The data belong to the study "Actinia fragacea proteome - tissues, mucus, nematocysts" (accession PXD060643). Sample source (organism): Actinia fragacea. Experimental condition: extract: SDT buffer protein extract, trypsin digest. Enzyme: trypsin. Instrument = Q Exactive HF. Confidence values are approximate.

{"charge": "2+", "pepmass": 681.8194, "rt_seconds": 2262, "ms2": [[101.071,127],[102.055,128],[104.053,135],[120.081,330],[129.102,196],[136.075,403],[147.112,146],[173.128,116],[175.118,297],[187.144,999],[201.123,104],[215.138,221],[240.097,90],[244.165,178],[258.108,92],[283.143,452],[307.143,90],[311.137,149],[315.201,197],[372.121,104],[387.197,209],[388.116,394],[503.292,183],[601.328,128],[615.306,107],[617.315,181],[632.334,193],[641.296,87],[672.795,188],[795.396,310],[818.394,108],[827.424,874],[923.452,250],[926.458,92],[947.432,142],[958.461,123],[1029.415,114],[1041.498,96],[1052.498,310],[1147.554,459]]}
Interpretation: FYEQYESAVAR
Conf.: near certain
Runners-up: none found
Modified residues: none
Precursor error: -0.7 ppm
Intensity explained: 36%
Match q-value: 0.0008
Precursor neutral mass: 1361.624 Da
Peak assignments:
- imm(Q), 101.071
- imm(E), 102.055
- imm(F), 120.081
- imm(Y), 136.075
- y1, 175.118
- a2, 283.143
- b2, 311.137
- y5, 503.292
- y6-NH3, 615.306
- y6, 632.334
- y7, 795.396
- y8, 923.452
- y9, 1052.498
Another precursor seems to contribute: QEM[+15.9949]MPETLPDR, 2+, precursor 681.80. Ions: b2 258.108, y3 387.197, y5 601.328, y7 827.424, y8 958.461